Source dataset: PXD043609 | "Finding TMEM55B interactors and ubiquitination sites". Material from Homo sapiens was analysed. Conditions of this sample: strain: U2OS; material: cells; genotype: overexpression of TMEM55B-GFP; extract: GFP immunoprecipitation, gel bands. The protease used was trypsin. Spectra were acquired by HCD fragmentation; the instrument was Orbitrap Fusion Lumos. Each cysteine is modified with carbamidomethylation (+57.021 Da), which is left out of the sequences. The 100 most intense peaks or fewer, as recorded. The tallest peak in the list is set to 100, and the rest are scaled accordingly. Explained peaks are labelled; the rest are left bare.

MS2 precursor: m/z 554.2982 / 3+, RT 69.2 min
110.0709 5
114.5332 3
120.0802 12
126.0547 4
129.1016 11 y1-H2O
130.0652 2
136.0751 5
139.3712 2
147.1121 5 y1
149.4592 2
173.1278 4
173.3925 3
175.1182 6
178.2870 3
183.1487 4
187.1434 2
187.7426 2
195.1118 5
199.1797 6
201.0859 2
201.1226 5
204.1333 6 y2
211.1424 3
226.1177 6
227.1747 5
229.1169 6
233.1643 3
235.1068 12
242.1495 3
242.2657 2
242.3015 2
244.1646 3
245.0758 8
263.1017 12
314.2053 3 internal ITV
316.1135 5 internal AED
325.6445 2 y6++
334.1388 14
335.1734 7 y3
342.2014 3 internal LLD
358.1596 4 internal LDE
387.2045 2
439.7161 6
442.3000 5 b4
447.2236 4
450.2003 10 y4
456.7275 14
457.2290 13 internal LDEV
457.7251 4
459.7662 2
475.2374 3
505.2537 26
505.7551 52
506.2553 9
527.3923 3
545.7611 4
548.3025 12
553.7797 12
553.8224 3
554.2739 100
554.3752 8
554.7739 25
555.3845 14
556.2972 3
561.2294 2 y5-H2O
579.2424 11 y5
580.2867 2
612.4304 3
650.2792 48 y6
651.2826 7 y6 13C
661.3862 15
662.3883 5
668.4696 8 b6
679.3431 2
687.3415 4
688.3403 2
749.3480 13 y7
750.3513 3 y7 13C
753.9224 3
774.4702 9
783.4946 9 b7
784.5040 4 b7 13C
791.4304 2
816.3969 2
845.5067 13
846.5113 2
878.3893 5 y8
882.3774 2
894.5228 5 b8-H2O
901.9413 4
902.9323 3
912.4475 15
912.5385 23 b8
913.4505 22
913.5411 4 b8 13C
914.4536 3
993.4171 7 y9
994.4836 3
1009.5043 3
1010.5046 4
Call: KITVLLDEVAEDMGK - 99%
Elemental formula: C72H125N17O25S | Calculated mass: 1659.8753 Da | Intensity explained: 28% | Cleavages seen: 10 of 14 | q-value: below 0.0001 | Source protein: Mucosa-associated lymphoid tissue lymphoma translocation protein 1 (MALT1, Q9UDY8) | Location: 524-538 | Organism: Homo sapiens | Measured neutral mass: 1659.873 Da